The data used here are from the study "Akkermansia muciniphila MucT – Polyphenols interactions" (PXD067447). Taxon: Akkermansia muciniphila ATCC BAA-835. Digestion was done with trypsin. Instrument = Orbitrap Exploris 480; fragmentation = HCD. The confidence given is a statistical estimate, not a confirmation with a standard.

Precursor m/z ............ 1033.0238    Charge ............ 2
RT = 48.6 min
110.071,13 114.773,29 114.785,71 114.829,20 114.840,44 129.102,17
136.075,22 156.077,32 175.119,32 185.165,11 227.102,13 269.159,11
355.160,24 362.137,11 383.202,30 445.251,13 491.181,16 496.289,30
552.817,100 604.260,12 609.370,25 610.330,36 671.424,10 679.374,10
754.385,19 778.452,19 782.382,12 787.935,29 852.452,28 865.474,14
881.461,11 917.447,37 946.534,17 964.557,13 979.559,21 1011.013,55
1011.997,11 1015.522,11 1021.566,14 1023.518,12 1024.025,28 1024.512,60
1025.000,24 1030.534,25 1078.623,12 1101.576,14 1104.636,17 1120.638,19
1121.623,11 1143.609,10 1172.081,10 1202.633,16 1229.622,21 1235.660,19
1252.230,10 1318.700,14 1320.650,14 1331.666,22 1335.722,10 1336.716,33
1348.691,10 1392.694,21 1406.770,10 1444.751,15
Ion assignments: 175.12 (y1 +R) | 445.25 (y4 +AQA) | 671.42 (y6 +LI) | 1104.64 (y9 +YNR) | 552.82 (y9 2+) | 610.33 (y10 2+ +D) | 1348.69 (y11 +E) | 787.94 (y13 2+ +LL) | 852.45 (y14 2+ +E) | 362.14 (b3 +TME) | 491.18 (b4 +E) | 604.26 (b5 +L) | 1202.63 (y10-NH3) | 1331.67 (y11-NH3) | 1444.75 (y12-NH3) | 1024.03 (precursor-H2O 2+) | 1024.51 (precursor-NH3 2+) | 136.08 (immonium Y)
Candidates: {"TMEELLEDYNRLIAQAR": 0.99}
Chemical formula: C88H145N25O30S
Calculated monoisotopic mass: 2064.0310 Da
Error: +1.0 ppm
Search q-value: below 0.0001
Source protein: Dihydrolipoamide acetyltransferase component of pyruvate dehydrogenase complex (Amuc_0885, B2UQI3)
Residues: 312-328
Observed mass: 2064.033 Da
Order not shown by the fragments: T1-E3, Y9-R11, A14-A16
Probably mixed in: VILTDHVSVGVDTPEQAEQVEQILLNIH, 3+, precursor 1032.88. Ions: 156.08 (y1) | 269.16 (y2) | 383.20 (y3) | 496.29 (y4) | 609.37 (y5) | 679.37 (b6) | 865.47 (b8) | 979.56 (y8) | 1021.57 (b10) | 1078.62 (y9) | 1120.64 (b11) | 1235.66 (b12) | 1335.72 (y11) | 1336.72 (b13) | 1406.77 (y12)